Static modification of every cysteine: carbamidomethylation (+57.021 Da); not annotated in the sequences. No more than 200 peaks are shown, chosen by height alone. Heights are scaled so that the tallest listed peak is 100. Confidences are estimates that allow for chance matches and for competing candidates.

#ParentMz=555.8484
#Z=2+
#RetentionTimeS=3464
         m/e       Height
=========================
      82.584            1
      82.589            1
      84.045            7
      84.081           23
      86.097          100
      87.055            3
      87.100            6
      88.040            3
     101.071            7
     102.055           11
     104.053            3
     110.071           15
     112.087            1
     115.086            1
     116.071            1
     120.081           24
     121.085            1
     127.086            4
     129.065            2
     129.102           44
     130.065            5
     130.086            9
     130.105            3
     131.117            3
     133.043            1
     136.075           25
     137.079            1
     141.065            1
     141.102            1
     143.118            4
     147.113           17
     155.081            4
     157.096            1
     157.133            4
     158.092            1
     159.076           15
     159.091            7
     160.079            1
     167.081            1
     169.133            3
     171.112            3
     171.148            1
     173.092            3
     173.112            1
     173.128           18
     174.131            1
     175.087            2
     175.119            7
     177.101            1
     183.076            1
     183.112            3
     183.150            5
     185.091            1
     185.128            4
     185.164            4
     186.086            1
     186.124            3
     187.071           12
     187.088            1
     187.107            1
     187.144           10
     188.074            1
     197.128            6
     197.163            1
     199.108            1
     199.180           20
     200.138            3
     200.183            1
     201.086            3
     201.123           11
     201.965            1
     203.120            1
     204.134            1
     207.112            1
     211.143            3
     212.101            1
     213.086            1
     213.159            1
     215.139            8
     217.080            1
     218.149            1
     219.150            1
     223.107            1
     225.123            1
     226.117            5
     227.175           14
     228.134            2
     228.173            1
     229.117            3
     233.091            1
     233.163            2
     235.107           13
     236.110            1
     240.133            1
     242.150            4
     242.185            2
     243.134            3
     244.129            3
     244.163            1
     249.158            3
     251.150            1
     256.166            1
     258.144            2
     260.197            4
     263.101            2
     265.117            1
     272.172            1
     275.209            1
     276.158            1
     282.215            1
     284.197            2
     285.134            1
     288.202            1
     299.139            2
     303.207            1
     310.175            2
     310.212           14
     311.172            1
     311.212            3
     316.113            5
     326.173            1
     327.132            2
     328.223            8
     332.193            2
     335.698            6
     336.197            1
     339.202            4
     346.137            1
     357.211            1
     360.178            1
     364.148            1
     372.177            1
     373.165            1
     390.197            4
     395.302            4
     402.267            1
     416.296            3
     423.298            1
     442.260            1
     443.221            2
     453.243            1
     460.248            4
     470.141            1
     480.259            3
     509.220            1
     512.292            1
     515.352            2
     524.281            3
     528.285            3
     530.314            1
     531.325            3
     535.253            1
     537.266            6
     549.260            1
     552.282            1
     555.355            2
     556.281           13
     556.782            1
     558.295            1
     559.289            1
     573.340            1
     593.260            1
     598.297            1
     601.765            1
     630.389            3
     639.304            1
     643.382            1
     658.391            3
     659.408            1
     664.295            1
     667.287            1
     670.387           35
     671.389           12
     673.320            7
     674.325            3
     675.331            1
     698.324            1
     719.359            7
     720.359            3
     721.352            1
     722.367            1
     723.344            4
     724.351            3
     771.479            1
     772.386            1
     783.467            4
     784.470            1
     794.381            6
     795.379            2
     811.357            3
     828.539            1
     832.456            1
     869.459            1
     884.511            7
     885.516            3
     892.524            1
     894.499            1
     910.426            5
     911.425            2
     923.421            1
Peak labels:
| m/z | ion |
|---|---|
| 147.11 | y1 |
| 218.15 | y2 |
| 332.19 | y3 |
| 460.25 | y4 |
| 573.34 | y5 |
| 670.39 | y6 |
| 335.70 | y6++ |
| 783.47 | y7 |
| 884.51 | y8 |
| 227.18 | b2 |
| 328.22 | b3 |
| 129.10 | y1-H2O |
| 130.09 | y1-NH3 |
| 200.14 | y2-H2O |
| 201.12 | y2-NH3 |
| 443.22 | y4-NH3 |
| 310.21 | b3-H2O |
| 423.30 | b4-H2O |
| 199.18 | a2 |
| 339.20 | internal-PIQ |
| 453.24 | internal-PIQN |
| 524.28 | internal-PIQNA |
| 84.05 | immonium Q-NH3 |
| 84.08 | immonium K-NH3 |
| 86.10 | immonium L/I |
| 87.06 | immonium N |
| 101.07 | immonium Q |
| 87.10 | immonium L/I 13C |
| 130.11 | y1-H2O 13C |
| 200.18 | a2 13C |
| 311.21 | b3-H2O 13C |
| 336.20 | y6++ 13C |
| 671.39 | y6 13C |
| 784.47 | y7 13C |
| 885.52 | y8 13C |
Best candidate: LLTIPIQNAK (almost certain, 99%)
Precursor mass error: +1.3 ppm; Matched intensity: 45%; Bonds covered: 8 of 9; Residues the ladder does not order: none

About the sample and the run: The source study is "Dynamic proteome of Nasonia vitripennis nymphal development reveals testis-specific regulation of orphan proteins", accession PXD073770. Biological source: Nasonia vitripennis. Proteins were digested with trypsin. Instrument | Q Exactive HF.